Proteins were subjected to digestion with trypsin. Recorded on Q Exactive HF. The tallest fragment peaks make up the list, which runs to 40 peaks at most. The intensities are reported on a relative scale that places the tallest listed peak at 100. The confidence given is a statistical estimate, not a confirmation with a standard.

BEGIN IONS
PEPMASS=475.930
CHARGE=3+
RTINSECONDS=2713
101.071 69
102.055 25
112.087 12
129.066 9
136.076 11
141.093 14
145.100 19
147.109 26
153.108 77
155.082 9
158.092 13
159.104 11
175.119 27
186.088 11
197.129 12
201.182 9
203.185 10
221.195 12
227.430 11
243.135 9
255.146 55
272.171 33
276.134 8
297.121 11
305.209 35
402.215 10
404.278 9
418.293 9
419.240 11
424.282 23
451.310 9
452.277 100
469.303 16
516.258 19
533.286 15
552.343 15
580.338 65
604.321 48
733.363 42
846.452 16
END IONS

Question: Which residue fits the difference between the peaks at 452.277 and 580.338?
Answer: Subtraction gives 128.061, which matches the residue mass of glutamine (Q) (128.059).

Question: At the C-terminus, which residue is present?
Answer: R (arginine).

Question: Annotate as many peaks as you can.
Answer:
175.119	y1 +R
272.171	y2 +P
419.240	y3 +F
533.286	y4 +N
604.321	y5 +A
733.363	y6 +E
846.452	y7 +I
452.277	b1 +[+304.2054]-F
580.338	b2 +Q
158.092	y1-17
255.146	y2-17
402.215	y3-17
516.258	y4-17
424.282	a1
552.343	a2
186.088	internal-AN
243.135	internal-IE
101.071	Q immonium
102.055	E immonium
112.087	R-17 immonium

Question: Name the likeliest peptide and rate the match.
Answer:
1) [+304.2054]-FQIEANFPR (very strong)

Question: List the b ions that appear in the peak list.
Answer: b1 and b2.

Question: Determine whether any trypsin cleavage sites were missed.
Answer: Missed cleavages: none.

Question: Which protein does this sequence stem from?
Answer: FAS-associated factor 2 (FAF2, A0A452FNC1), residues 401 to 409 (shared; other genes: 1).